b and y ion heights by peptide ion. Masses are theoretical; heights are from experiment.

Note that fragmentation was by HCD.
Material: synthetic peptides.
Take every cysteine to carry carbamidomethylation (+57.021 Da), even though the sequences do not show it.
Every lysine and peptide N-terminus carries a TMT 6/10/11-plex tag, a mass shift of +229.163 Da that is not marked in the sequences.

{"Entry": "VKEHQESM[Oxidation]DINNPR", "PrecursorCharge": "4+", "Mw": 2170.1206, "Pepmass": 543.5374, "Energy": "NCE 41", "ms2": {"815.539": [0.040, "b3"],"728.369": [0.280, "y6"],"686.497": [0.040, "b2"],"648.869": [0.030, "b7++"],"613.342": [0.270, "y5"],"605.353": [0.120, "b6++"],"540.832": [0.220, "b5++"],"520.269": [0.030, "b9+++"],"500.258": [0.560, "y4"],"476.803": [1.000, "b4++"],"432.915": [0.060, "b7+++"],"408.273": [0.780, "b3++"],"403.905": [0.140, "b6+++"],"386.215": [0.110, "y3"],"360.890": [0.220, "b5+++"],"343.752": [0.100, "b2++"],"329.239": [0.050, "b1"],"318.204": [0.090, "b4+++"],"272.172": [0.280, "y2"],"175.119": [0.230, "y1"]}}

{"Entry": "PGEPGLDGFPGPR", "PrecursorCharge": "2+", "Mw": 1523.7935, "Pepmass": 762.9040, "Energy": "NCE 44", "ms2": {"1350.689": [0.030, "b12"],"1198.585": [0.020, "y12"],"1099.562": [0.020, "b9"],"1012.521": [0.200, "y10"],"952.494": [0.100, "b8"],"915.468": [0.030, "y9"],"895.472": [0.130, "b7"],"858.447": [0.010, "y8"],"780.445": [0.030, "b6"],"745.363": [0.040, "y7"],"667.361": [0.120, "b5"],"630.336": [1.000, "y6"],"610.340": [0.020, "b4"],"573.314": [0.060, "y5"],"513.287": [0.470, "b3"],"426.246": [0.330, "y4"],"384.244": [0.200, "b2"],"329.193": [0.030, "y3"],"327.223": [0.010, "b1"],"272.172": [0.080, "y2"],"175.119": [0.140, "y1"]}}

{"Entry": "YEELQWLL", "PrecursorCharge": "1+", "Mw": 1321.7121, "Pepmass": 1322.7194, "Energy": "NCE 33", "ms2": {"1191.625": [0.160, "b7"],"1078.541": [0.330, "b6"],"892.461": [1.000, "b5"],"764.403": [0.520, "b4"],"651.319": [0.710, "b3"],"522.276": [0.240, "b2"],"393.234": [0.140, "b1"]}}

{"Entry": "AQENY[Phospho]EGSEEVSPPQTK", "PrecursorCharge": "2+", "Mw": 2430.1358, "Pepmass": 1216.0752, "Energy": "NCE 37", "ms2": {"1632.663": [0.030, "b12"],"1545.631": [0.050, "b11"],"1446.562": [0.110, "b10"],"1387.727": [0.030, "y11"],"1330.705": [0.010, "y10"],"1317.520": [0.040, "b9"],"1243.673": [0.010, "y9"],"1188.477": [0.020, "b8"],"1114.631": [0.030, "y8"],"1101.445": [0.040, "b7"],"1044.424": [0.100, "b6"],"985.588": [0.050, "y7"],"915.381": [0.080, "b5"],"886.520": [0.270, "y6"],"799.488": [1.000, "y5"],"702.435": [0.260, "y4"],"672.351": [0.120, "b4"],"605.382": [0.070, "y3"],"558.308": [0.160, "b3"],"477.323": [0.190, "y2"],"429.266": [0.180, "b2"],"376.276": [0.210, "y1"],"301.207": [0.160, "b1"]}}

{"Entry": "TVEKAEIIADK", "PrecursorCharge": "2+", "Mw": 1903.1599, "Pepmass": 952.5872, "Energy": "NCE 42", "ms2": {"1528.899": [0.060, "b10"],"1413.872": [0.030, "b9"],"1342.835": [0.050, "b8"],"1229.751": [0.130, "b7"],"1116.667": [0.410, "b6"],"987.624": [0.160, "b5"],"916.587": [0.270, "b4"],"788.508": [0.080, "y5"],"787.482": [0.040, "y10++"],"737.948": [0.020, "y9++"],"675.424": [0.130, "y4"],"673.426": [0.040, "y8++"],"671.921": [0.030, "b8++"],"615.379": [0.040, "b7++"],"562.340": [0.250, "y3"],"559.329": [0.400, "b3"],"558.837": [0.180, "b6++"],"494.316": [0.020, "b5++"],"491.303": [0.180, "y2"],"430.286": [0.230, "b2"],"376.276": [1.000, "y1"],"331.218": [0.420, "b1"]}}

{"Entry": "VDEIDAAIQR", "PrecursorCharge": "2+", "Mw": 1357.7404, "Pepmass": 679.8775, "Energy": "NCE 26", "ms2": {"1056.578": [0.110, "b8"],"1030.516": [0.120, "y9"],"943.493": [0.130, "b7"],"915.489": [0.220, "y8"],"872.456": [0.040, "b6"],"801.419": [0.850, "b5"],"786.447": [0.090, "y7"],"686.392": [0.040, "b4"],"673.363": [0.050, "y6"],"573.308": [0.080, "b3"],"558.336": [1.000, "y5"],"444.266": [0.260, "b2"],"416.262": [0.010, "y3"],"329.239": [0.130, "b1"],"303.178": [0.020, "y2"],"175.119": [0.160, "y1"]}}

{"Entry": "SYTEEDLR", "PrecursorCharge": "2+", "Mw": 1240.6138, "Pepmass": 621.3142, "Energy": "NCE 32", "ms2": {"1067.509": [0.020, "b7"],"954.425": [0.440, "b6"],"925.426": [0.010, "y7"],"839.398": [0.040, "b5"],"710.356": [0.050, "b4"],"581.313": [0.030, "b3"],"532.273": [0.020, "y4"],"480.266": [0.030, "b2"],"403.230": [0.030, "y3"],"317.202": [0.040, "b1"],"288.203": [1.000, "y2"],"175.119": [0.090, "y1"]}}

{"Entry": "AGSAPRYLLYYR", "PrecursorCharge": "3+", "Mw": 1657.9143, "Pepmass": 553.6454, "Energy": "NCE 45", "ms2": {"1301.700": [0.030, "y10"],"890.477": [0.330, "y6"],"769.452": [0.030, "b6"],"727.414": [0.290, "y5"],"661.377": [0.050, "b10++"],"614.330": [0.300, "y4"],"579.845": [0.120, "b9++"],"572.319": [0.060, "y8++"],"523.303": [0.260, "b8++"],"516.298": [0.660, "b4"],"501.246": [0.220, "y3"],"466.761": [0.170, "b7++"],"445.261": [0.790, "b3"],"385.230": [0.330, "b6++"],"358.229": [0.220, "b2"],"338.182": [0.160, "y2"],"301.207": [0.180, "b1"],"175.119": [1.000, "y1"]}}

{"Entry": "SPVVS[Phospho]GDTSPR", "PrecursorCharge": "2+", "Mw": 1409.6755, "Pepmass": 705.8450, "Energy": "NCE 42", "ms2": {"632.300": [0.050, "y6"],"612.392": [0.070, "b4"],"575.278": [0.020, "y5"],"513.323": [0.270, "b3"],"460.251": [1.000, "y4"],"414.255": [0.020, "b2"],"359.204": [0.100, "y3"],"317.202": [0.640, "b1"],"272.172": [0.240, "y2"],"175.119": [0.280, "y1"]}}

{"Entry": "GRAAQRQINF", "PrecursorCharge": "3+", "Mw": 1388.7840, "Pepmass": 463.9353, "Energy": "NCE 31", "ms2": {"947.506": [0.261, "y8"],"876.469": [0.174, "y7"],"805.432": [0.130, "y6"],"713.426": [0.130, "b5"],"677.373": [0.130, "y5"],"612.860": [0.217, "b9++"],"555.838": [0.217, "b8++"],"499.296": [0.130, "b7++"],"435.267": [1.000, "b6++"],"357.216": [0.174, "b5++"],"293.187": [0.087, "b4++"],"280.129": [0.304, "y2"],"222.150": [0.304, "b2++"],"166.086": [0.652, "y1"]}}